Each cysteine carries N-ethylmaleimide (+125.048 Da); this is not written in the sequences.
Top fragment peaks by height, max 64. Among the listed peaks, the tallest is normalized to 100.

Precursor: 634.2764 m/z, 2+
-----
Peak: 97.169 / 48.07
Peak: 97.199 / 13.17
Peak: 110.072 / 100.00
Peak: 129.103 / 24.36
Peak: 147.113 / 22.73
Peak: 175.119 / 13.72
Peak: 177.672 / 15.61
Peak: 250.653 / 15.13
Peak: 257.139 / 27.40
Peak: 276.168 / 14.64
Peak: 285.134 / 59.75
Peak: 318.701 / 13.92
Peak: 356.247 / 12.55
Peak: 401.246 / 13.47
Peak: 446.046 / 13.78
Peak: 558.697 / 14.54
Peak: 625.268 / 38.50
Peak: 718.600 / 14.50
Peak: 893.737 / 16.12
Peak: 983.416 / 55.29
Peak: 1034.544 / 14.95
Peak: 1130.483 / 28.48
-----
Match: HFSTDSEESTK
Est. probability: 0.90
Calculated mass: 1266.5364 Da; Precursor error: +1.4 ppm; Matched intensity: 60%; Backbone bonds with an ion: 3 of 10; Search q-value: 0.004; Protein's organism: Drosophila melanogaster
Peak identities: {"y1": 147.113, "y9": 983.416, "y10": 1130.483, "b2": 285.134, "y1-H2O": 129.103, "a2": 257.139, "precursor-H2O²⁺": 625.268, "immonium H": 110.072}

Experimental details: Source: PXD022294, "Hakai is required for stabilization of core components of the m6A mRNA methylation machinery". Organism of origin: Drosophila melanogaster. Sample conditions: strain: S2R+; material: cells; genotype: control knockdown (lacZ dsRNA). Enzyme: trypsin. Fragmentation by HCD; spectra measured on Q Exactive Plus.